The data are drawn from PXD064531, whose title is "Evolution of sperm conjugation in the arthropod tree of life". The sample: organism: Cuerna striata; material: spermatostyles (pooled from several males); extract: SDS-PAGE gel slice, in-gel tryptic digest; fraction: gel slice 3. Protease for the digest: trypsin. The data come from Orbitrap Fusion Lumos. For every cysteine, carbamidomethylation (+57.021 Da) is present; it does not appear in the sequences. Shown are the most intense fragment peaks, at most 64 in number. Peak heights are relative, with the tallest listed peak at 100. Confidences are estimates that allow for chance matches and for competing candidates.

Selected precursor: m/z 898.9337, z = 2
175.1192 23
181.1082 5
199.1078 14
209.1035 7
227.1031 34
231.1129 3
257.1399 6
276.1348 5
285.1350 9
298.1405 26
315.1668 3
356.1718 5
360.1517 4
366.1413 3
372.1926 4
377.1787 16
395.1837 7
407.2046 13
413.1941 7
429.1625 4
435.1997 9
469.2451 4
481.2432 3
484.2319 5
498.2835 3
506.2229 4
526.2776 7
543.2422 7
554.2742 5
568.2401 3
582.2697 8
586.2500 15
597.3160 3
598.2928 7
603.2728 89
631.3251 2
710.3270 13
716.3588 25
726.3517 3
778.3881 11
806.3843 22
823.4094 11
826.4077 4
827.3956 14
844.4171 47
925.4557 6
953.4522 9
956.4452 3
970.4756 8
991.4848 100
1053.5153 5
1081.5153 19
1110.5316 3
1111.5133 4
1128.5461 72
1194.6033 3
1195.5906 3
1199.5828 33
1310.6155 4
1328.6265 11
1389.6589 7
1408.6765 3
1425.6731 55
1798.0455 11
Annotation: y1 = 175.12, int AH-28 = 181.11, int PE-28 = 199.11, int AH = 209.10, int PE = 227.10, a2 = 231.11, int HF-28 = 257.14, int FQ = 276.13, int HF = 285.14, int PEA = 298.14, int AHF = 356.17, y3-17 = 360.15, b3 = 372.19, y3 = 377.18, b7-17^2 = 395.18, int HFQ = 413.19, int PESD = 429.16, int PEAH = 435.20, b4 = 469.25, int AHFQ = 484.23, y4 = 506.22, int HFQI = 526.28, int PEAHF = 582.27, y5-17 = 586.25, b5 = 598.29, y5 = 603.27, int PEAHFQ = 710.33, y6 = 716.36, a7 = 778.39, b7 = 806.38, y7-18 = 826.41, y7-17 = 827.40, y7 = 844.42, a8 = 925.46, b8 = 953.45, y8 = 991.48, a9 = 1053.52, b9 = 1081.52, y9-18 = 1110.53, y9-17 = 1111.51, y9 = 1128.55, b10 = 1194.60, y10 = 1199.58, y11-18 = 1310.62, y11 = 1328.63, y12 = 1425.67
Proposed peptide: (-17.03)-QFLPEAHFQIPESDR (confident)
Molecular formula: C82H117N21O25; Intensity explained: 89%; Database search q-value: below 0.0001; Order taken from the database: Q1-L3, S13-D14